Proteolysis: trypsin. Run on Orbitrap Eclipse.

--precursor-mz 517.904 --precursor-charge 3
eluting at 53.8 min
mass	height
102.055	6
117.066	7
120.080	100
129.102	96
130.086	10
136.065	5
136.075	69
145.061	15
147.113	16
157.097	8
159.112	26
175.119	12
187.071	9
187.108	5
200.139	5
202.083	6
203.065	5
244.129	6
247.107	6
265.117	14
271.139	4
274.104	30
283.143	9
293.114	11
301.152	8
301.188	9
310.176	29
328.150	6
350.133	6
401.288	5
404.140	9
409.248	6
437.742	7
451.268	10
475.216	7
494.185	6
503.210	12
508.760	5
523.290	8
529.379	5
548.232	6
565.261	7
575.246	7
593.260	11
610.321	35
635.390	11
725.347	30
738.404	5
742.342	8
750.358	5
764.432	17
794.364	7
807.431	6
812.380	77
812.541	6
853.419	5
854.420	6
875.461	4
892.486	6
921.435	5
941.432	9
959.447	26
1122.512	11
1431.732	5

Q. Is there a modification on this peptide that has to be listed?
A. No reportable modification.

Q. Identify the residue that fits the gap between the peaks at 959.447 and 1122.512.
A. Gap: 163.065 | Match: tyrosine (Y) | Residue mass: 163.063

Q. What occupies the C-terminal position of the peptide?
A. The residue is lysine (K).

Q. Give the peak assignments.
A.
  147.11 y_1 +K
  310.18 y_2 +Y
  409.25 y_3 +V
  523.29 y_4 +N
  610.32 y_5 +S
  725.35 y_6 +D
  812.38 y_7 +S
  959.45 y_8 +F
  1122.51 y_9 +Y
  157.10 b_2 +GV
  244.13 b_3 +S
  301.15 b_4 +G
  593.26 b_6 +EY
  130.09 y_1-NH3
  794.36 y_7-H2O
  941.43 y_8-H2O
  283.14 b_4-H2O
  575.25 b_6-H2O
  129.10 a_2
  565.26 a_6
  117.07 internal SG-CO
  145.06 internal SG
  159.11 internal VS-CO
  187.07 internal GE
  187.11 internal VS
  202.08 internal SN
  203.07 internal SD
  265.12 internal EY-CO
  274.10 internal SGE
  293.11 internal EY
  350.13 internal GEY
  404.14 internal SDSN
  102.06 imm E
  120.08 imm F
  136.08 imm Y

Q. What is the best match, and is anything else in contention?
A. GVSGEYFSDSNVYK - 0.99

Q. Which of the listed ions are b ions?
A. b2, b3, b4 and b6.

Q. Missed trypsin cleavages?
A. No missed sites.

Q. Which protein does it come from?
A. Short-chain dehydrogenase TIC 32, chloroplastic (TIC32, Q6RVV4, Pisum sativum), residues 278 to 291; number of other genes with the same peptide: 1.

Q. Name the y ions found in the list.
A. y1, y2, y3, y4, y5, y6, y7, y8 and y9.